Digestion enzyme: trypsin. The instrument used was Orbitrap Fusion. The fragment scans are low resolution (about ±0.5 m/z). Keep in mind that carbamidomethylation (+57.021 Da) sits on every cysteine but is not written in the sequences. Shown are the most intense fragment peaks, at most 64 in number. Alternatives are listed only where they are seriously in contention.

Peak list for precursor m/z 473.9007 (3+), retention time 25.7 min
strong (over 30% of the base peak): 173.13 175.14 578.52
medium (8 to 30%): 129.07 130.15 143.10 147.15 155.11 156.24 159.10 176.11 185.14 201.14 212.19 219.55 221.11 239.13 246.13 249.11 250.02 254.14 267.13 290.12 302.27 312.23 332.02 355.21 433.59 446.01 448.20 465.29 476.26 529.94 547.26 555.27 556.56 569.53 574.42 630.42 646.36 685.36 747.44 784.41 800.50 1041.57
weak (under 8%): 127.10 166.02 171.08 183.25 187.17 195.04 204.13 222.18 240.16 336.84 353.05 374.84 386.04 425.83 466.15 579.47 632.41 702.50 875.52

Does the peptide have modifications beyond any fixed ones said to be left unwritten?
No modifications to list.

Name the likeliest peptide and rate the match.
  THNIAVDNGWHR, very strong

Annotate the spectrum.
* 159.10 = Imm-W
* 175.14 = y1
* 221.11 = b2-18
* 239.13 = b2
* 312.23 = y2
* 353.05 = b3
* 448.20 = b4-18
* 555.27 = y4
* 784.41 = y6

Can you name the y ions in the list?
y1, y2, y4 and y6.

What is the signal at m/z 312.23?
m/z: 312.23 | Ion: y2 | Description: the last 2 residues (HR), charge 1+

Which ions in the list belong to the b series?
b2 and b3.